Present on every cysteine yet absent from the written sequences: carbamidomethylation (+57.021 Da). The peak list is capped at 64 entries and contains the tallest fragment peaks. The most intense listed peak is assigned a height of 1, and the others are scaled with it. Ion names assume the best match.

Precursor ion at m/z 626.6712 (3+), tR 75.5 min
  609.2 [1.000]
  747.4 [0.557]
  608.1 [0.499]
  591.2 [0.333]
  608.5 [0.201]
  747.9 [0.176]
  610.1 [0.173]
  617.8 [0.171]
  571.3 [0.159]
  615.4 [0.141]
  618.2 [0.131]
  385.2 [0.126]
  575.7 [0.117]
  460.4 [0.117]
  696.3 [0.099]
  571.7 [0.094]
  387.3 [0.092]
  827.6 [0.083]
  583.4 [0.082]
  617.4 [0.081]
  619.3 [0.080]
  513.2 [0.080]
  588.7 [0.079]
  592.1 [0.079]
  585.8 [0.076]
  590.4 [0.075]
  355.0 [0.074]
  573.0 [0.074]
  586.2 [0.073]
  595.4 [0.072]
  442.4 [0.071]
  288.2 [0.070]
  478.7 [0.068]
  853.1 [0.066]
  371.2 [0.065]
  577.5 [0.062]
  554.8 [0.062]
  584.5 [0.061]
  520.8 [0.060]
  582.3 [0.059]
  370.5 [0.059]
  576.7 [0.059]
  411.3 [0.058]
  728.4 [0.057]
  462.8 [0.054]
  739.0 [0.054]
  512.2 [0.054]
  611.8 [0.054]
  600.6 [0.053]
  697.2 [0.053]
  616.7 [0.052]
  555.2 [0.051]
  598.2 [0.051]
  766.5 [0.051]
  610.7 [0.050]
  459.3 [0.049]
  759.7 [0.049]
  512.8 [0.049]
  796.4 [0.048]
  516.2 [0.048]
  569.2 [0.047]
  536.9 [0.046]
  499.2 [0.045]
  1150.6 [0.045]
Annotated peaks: 288.2 -> y2, 387.3 -> y3, 615.4 -> y5, 827.6 -> y7, 747.4 -> y13++, 385.2 -> b4, 1150.6 -> b11, 575.7 -> b11++, 582.3 -> a6
Shortlist:
* [Gln->pyro-Glu]-QSDAPQEALQVLDIVLR: 0.99
Modified residues: cyclisation to pyroglutamate on the N-terminus; Calculated mass: 1876.9894 Da; Precursor mass error: +1.2 ppm; Bonds covered: 6 of 16; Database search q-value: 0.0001

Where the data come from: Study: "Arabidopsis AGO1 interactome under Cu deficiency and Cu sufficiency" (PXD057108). The sample material stems from Arabidopsis thaliana. Sample conditions: strain: Col-0; material: seedlings; time: 12 days growth; extract: Strep-Tactin affinity purification of TST-AGO1 complexes. The digest was prepared with trypsin. Instrument: Orbitrap Fusion (fragmentation by CID). Fragment m/z values are accurate only to about 0.5.